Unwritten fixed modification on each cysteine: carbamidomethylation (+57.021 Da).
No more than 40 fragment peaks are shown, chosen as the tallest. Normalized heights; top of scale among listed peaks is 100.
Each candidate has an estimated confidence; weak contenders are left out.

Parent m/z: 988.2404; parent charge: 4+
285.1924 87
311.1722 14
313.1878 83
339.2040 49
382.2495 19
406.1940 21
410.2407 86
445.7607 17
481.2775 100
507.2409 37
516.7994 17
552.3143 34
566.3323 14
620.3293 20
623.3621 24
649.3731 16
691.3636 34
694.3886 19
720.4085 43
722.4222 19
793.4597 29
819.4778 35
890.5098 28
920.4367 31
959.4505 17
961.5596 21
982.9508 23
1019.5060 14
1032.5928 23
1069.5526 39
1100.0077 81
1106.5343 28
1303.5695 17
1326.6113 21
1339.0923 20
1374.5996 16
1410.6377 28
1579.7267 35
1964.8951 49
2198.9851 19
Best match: AAAVPVAAAAPAAVAAAEYDPHPQYSYGYSVNDALTGDSK (very strong, 99%)
PTMs: none
Matched intensity: 73%
Bonds covered: 20 of 39
From protein: Cuticle protein 19.8 (P82166)
Position in protein: 35-74
Observed mass: 3948.932 Da
Order not fixed by the main ion series: A1-V4, V6-A9, V14-A15, E18-D20, P21-H22, P23-Y27, G28-Y29, N32-D33, G37-K40
Fragment assignments: 285.1924 a4, 311.1722 int(AAAP), 313.1878 b4, 339.2040 int(AAVP), 406.1940 y4, 410.2407 b5, 481.2775 int(PVAAAA), 507.2409 y5, 620.3293 y6, 691.3636 y7, 722.4222 b9, 793.4597 b10, 890.5098 b11, 920.4367 y9, 961.5596 b12, 982.9508 y18^2, 1019.5060 y10, 1032.5928 b13, 1100.0077 y20^2, 1106.5343 y11, 1303.5695 y23^2, 1326.6113 y13, 1339.0923 y24^2, 1374.5996 y25^2, 1964.8951 y18, 2198.9851 y20

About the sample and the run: The sample: material: dried whole insect powder. Proteins were subjected to digestion with trypsin. For these measurements the instrument was Q Exactive HF.